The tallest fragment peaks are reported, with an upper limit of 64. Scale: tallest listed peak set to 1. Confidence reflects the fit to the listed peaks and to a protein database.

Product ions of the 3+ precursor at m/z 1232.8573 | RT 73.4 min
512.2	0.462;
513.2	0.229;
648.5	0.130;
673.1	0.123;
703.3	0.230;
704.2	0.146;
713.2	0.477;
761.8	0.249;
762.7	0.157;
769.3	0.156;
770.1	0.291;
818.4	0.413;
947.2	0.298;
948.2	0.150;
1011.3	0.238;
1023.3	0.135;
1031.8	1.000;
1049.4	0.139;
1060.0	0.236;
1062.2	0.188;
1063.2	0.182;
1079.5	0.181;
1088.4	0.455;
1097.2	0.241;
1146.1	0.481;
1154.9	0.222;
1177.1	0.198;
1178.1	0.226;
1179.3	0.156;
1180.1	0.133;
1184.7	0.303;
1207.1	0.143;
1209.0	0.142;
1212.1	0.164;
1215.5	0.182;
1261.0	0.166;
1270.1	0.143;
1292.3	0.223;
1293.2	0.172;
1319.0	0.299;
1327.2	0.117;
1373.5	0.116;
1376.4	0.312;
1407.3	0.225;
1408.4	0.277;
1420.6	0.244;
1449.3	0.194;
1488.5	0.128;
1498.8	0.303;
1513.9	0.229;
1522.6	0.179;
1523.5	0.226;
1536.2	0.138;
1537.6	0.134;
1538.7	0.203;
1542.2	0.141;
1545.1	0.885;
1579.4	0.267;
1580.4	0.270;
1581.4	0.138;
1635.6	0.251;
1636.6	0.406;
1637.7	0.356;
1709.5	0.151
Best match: [TMT6plex]-RGS[Phospho]PGGVEMNVELPQQEGDDDDDEDEEAAAGR
Match confidence: 0.90
Elemental formula: C141[13C]4H228N42[15N]O66PS; Theoretical neutral mass: 3695.5369 Da; Intensity explained: 41%; Precursor neutral mass: 3695.550 Da; Order taken from the database: R1-E8, M9-E12, P14-E17, G18-D19, E24-D25, E26-R32
Fragment assignments: 703.3: y7, 947.2: y9, 1062.2: y10, 1177.1: y11, 1292.3: y12, 1407.3: y13, 1579.4: y15, 1031.8: y19^2, 1049.4: b8, 1522.6: b12, 1635.6: b13, 1261.0: b21^2, 512.2: b3-98, 1376.4: b11-17, 648.5: b11-98^2, 713.2: b12-98^2, 1537.6: b13-98, 769.3: b13-98^2, 1488.5: b25-18^2, 761.8: b12^2 or y14^2, 818.4: b13^2 or y8, 948.2: y9 iso1, 1293.2: y12 iso1, 1580.4: y15 iso1

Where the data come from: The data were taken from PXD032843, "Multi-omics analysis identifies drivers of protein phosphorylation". Origin (species): Mus musculus. Recorded for this sample: strain: Collaborative Cross strains (mixed in multiplex); material: liver; treatment: fasted 6 hours; extract: Fe-NTA phosphopeptide enrichment; multiplexed samples: male and female mice of 58 Collaborative Cross strains plus pooled reference. The peptides come from proteins digested with trypsin. Frag. method: CID. Fragment tolerance: 0.5 m/z.